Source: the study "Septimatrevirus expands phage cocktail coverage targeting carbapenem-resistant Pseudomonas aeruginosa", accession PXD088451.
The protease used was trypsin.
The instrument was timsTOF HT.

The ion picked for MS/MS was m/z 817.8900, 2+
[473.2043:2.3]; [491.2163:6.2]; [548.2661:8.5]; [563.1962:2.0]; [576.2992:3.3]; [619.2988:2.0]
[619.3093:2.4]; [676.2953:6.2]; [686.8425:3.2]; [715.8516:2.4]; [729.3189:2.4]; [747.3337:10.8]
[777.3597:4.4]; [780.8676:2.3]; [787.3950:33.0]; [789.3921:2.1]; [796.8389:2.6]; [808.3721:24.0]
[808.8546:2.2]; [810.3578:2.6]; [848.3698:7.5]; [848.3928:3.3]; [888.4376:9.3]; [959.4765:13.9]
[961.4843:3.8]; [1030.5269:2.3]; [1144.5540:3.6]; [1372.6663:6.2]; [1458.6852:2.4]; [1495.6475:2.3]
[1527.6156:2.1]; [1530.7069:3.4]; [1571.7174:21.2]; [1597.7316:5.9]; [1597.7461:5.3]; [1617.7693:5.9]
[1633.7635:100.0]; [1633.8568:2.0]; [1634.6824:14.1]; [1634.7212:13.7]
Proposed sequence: FDIDGGAATPAASDAAGK, probability 90%
Modified residues: none
Elemental formula: C69H107N19O27
Calculated mass: 1633.7584 Da
Explained intensity: 33%
Backbone bonds with an ion: 8 of 17
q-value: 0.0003
Neutral mass: 1633.765 Da
Order not shown by the fragments: F1-D2, I3-D4, P10-A11, S13-K18
What each peak is:
548.2661,y6
619.3093,y7
787.3950,y9
888.4376,y10
959.4765,y11
1030.5269,y12
1144.5540,y14
1372.6663,y16
686.8425,y16²⁺
491.2163,b4
676.2953,b7
747.3337,b8
848.3698,b9
473.2043,b4-H2O
729.3189,b8-H2O